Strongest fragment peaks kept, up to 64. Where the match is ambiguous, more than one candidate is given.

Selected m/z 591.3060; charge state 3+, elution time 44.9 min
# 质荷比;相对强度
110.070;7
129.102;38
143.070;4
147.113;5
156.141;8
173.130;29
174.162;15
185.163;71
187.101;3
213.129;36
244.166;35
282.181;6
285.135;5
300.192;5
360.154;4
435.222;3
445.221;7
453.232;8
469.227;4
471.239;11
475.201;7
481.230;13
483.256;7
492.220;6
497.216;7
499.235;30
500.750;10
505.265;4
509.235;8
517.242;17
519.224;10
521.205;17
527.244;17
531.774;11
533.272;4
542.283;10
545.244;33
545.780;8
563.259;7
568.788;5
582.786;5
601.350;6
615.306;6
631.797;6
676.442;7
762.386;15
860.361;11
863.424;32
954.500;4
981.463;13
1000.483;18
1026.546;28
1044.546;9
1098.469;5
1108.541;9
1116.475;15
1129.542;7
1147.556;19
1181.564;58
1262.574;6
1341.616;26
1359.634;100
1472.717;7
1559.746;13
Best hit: IVSLPDFHTFDQQPK (prob. 0.99)
Mods: none
Precursor mass error: +1.2 ppm
Matched intensity: 48%
Bond coverage: 11 of 14
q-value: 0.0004
Observed mass: 1770.896 Da
Fragment ions: y1 (147.113), y2 (244.166), y5 (615.306), y6 (762.386), y7 (863.424), y8 (1000.483), y8++ (500.750), y9 (1147.556), y10 (1262.574), y10++ (631.797), y11 (1359.634), y12 (1472.717), y13 (1559.746), b3 (300.192), y1-H2O (129.102), y4-NH3 (483.256), y9-H2O (1129.542), y11-H2O (1341.616), b3-H2O (282.181), a2 (185.163), int(FH) (285.135), int(PDF) (360.154), int(PDFH) (497.216), int(FDQQ) (519.224), Imm-H (110.070)

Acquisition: The protein sample was treated with trypsin for digestion.